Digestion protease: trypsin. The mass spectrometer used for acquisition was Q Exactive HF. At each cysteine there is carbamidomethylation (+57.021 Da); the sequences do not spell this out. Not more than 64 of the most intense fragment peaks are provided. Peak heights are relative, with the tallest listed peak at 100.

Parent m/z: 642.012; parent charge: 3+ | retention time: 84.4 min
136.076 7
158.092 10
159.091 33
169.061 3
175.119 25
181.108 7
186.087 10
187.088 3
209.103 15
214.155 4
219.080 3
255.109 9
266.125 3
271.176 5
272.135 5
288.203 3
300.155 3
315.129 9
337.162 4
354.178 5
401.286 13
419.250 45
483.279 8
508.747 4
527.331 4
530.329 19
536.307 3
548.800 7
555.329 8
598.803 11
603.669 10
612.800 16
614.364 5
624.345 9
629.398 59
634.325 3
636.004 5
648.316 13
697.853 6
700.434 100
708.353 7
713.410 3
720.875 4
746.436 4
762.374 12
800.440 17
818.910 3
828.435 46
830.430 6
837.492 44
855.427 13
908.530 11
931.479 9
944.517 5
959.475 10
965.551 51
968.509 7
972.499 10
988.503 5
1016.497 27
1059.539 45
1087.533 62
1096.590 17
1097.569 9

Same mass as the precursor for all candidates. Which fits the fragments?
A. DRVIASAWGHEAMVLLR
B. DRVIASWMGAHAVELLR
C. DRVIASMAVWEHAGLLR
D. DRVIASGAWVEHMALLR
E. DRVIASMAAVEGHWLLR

Pick B, DRVIASWMGAHAVELLR.

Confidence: almost certain, 99%
Peak identities:
158.092 → y1-NH3
159.091 → imm. W
175.119 → y1
181.108 → int. AH-CO
209.103 → int. AH
255.109 → b2-NH3
266.125 → int. GAH
271.176 → y2-NH3
272.135 → b2
288.203 → y2
300.155 → int. AVE
337.162 → int. GAHA
354.178 → b3-NH3
401.286 → y3
419.250 → y7++
483.279 → y9++
508.747 → b9++
527.331 → a5
530.329 → y4
548.800 → y10++
555.329 → b5
603.669 → y16+++
612.800 → b11++
624.345 → b6-H2O
629.398 → y5
636.004 → precursor-H2O+++
648.316 → b12++
697.853 → b13++
700.434 → y6
720.875 → y13++
762.374 → b14++
800.440 → a7
818.910 → b15++
828.435 → b7
837.492 → y7
908.530 → y8
931.479 → a8
959.475 → b8
965.551 → y9
988.503 → a9
1016.497 → b9
1059.539 → a10
1087.533 → b10
1096.590 → y10